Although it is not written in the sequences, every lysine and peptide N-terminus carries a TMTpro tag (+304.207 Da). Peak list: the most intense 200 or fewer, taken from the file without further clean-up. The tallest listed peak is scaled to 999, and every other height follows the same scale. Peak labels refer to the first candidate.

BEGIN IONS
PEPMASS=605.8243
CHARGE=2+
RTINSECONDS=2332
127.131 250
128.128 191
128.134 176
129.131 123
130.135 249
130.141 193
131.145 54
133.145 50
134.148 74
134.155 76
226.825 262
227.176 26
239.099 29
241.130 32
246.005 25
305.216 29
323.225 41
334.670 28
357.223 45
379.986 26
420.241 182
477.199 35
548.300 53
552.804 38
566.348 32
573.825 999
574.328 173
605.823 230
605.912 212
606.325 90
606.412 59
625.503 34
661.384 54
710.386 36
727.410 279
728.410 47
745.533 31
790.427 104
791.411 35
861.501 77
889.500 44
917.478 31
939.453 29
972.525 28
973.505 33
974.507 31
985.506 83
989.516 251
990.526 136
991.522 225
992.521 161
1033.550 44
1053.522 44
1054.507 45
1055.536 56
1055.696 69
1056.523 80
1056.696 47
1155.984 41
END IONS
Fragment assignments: 791.411 = y6 | 420.241 = b1 | 548.300 = b2 | 661.384 = b3 | 790.427 = b4 | 889.500 = b5 | 357.223 = y3-CH4SO | 727.410 = y6-CH4SO | 861.501 = a5 | 573.825 = prec-CH4SO++ | 605.823 = prec++ | 305.216 = cleaved tag | 127.131 = tag reporter | 128.128 = tag reporter | 128.134 = tag reporter | 129.131 = tag reporter | 130.135 = tag reporter | 130.141 = tag reporter | 131.145 = tag reporter | 133.145 = tag reporter | 134.148 = tag reporter | 134.155 = tag reporter | 574.328 = prec-CH4SO++ isotope | 606.325 = prec++ isotope | 728.410 = y6-CH4SO isotope
ID: N[Deamidated]QLEVM[Oxidation]R (confidence 0.80)
Precursor neutral mass: 1209.634 Da

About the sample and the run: enzyme=trypsin. Instrument of acquisition: Orbitrap Fusion Lumos.